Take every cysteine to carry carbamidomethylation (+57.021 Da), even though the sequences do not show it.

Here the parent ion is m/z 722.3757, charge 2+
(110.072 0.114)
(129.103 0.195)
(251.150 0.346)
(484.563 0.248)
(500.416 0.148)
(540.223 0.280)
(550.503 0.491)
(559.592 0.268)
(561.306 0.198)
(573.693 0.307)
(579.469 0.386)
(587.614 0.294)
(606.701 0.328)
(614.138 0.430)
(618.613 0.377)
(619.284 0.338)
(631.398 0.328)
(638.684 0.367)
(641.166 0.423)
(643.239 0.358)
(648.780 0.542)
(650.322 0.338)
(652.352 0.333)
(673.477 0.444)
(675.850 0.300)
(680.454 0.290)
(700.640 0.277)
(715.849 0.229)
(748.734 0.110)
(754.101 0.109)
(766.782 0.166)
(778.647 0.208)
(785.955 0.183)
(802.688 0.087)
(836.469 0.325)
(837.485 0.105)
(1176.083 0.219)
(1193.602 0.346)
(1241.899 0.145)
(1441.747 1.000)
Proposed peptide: LHNENPHLVNTR 0.60
Neutral mass: 1442.737 Da
Fragment matches: 836.469 (y7), 1193.602 (y10), 251.150 (b2), 110.072 (imm H)

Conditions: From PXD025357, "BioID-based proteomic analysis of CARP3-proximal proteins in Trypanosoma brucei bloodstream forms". Sampled organism(s): Trypanosoma brucei. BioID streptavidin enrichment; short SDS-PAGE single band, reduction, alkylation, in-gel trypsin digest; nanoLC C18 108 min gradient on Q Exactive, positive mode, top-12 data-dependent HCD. Sample details: material: cells; time: bloodstream form. enzyme=trypsin. The spectra were recorded on Q Exactive. The software merged each recognised isotope cluster into one peak at charge 1.